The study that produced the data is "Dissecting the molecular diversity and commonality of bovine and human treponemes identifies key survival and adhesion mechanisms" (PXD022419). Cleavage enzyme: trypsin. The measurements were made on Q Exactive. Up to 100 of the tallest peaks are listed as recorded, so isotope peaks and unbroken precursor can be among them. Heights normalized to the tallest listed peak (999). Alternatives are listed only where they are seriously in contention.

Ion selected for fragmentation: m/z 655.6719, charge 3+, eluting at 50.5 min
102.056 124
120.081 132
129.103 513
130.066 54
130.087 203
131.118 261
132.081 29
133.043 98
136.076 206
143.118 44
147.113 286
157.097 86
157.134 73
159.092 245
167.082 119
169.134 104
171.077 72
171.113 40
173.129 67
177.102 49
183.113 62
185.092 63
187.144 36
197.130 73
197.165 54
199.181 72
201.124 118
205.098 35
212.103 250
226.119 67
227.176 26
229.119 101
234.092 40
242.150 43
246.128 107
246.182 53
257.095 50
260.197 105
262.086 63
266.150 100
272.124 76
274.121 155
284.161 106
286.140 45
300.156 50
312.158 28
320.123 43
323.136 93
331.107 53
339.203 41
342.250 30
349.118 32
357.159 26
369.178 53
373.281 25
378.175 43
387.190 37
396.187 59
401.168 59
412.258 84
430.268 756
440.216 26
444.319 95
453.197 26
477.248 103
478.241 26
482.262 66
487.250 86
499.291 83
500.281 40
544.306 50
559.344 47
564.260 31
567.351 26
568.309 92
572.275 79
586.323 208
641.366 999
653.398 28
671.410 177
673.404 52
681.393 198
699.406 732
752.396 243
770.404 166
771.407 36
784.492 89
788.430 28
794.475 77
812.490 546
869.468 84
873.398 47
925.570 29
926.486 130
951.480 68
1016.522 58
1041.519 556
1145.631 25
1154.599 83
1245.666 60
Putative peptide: IC[Carbamidomethyl]TSWATKDENVDALIK via the M+1 peak
Estimated probability: 85%
Runners-up: something else - 15%
Share of listed intensity explained: 18%; Bond coverage: 8 of 16; Order taken from the database: I1-C2, T3-A6, T7-K8, D9-V12
Assigned peaks: 147.113 y(1) | 260.197 y(2) | 373.281 y(3) | 187.144 y(3)^2+ | 444.319 y(4) | 559.344 y(5) | 1016.522 y(9) | 1245.666 y(11) | 274.121 b(2) | 129.103 y(1)-H2O | 130.087 y(1)-NH3 | 357.159 b(3)-H2O | 246.128 a(2) | 102.056 imm E | 133.043 imm C(cam) | 159.092 imm W
Probably mixed in: KAGIESIIIDGVEPNPSVK [z=3] - 246.182 y(2) | 430.268 y(4) | 499.291 b(5) | 544.306 y(5) | 586.323 b(6) | 641.366 y(6) | 699.406 b(7) | 770.404 y(7) | 812.490 b(8) | 869.468 y(8) | 925.570 b(9) | 1041.519 y(10) | 1154.599 y(11)